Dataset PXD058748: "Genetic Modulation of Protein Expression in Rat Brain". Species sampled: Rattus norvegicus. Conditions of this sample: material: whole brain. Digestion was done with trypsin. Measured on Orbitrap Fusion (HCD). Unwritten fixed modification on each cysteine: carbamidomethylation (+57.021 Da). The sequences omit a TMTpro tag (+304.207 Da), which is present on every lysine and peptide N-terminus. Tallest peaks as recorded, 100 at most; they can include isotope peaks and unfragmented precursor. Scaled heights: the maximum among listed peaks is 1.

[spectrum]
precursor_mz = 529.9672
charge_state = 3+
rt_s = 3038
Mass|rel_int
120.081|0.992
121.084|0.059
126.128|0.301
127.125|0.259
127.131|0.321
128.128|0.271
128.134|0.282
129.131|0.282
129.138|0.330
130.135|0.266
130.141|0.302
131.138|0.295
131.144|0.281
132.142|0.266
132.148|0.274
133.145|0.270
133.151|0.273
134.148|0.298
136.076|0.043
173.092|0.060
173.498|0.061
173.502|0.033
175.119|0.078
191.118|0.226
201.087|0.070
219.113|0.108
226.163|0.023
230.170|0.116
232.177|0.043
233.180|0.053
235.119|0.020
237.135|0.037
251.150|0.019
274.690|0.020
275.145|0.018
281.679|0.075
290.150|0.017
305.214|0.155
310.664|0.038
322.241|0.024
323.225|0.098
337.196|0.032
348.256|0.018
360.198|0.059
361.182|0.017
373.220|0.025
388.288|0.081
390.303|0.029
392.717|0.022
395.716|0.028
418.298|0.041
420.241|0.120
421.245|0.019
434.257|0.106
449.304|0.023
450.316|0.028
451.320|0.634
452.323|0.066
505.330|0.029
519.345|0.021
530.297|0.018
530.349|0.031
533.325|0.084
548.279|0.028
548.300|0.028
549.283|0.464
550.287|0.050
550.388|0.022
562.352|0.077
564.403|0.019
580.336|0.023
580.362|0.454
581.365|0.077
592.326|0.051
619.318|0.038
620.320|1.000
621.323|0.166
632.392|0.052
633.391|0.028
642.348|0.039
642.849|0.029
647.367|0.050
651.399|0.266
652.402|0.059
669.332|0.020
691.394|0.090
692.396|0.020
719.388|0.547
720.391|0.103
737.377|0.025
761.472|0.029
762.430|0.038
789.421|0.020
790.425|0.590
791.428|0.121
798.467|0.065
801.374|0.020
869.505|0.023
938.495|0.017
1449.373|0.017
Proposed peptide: EDAVAFAEK
Probability correct: 99%
Could also be: none found
Mods: only the fixed ones; Molecular formula: C59[13C]14H116N12[15N]4O22; Precursor mass error: -0.2 ppm; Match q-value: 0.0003; Protein's organism: Rattus norvegicus
Labelled peaks: 120.081 is imm(F); 121.084 is imm(F) iso1; 126.128 is reporter ion; 127.125 is reporter ion; 127.131 is reporter ion; 128.128 is reporter ion; 128.134 is reporter ion; 129.131 is reporter ion; 129.138 is reporter ion; 130.135 is reporter ion; 130.141 is reporter ion; 131.138 is reporter ion; 131.144 is reporter ion; 132.142 is reporter ion; 132.148 is reporter ion; 133.145 is reporter ion; 133.151 is reporter ion; 134.148 is reporter ion; 173.092 is AE-CO internal; 191.118 is AF-CO internal; 201.087 is AE internal; 219.113 is AF internal; 226.163 is y1++; 281.679 is y2-H2O++; 290.150 is AFA internal; 305.214 is tag ion; 434.257 is b1; 451.320 is y1; 452.323 is y1 iso1; 549.283 is b2; 550.287 is b2 iso1; 562.352 is y2-H2O; 580.362 is y2; 581.365 is y2 iso1; 592.326 is a3; 620.320 is b3; 621.323 is b3 iso1; 633.391 is y3-H2O; 651.399 is y3; 652.402 is y3 iso1; 691.394 is a4; 692.396 is a4 iso1; 719.388 is b4; 720.391 is b4 iso1; 762.430 is a5; 790.425 is b5; 791.428 is b5 iso1; 798.467 is y4; 869.505 is y5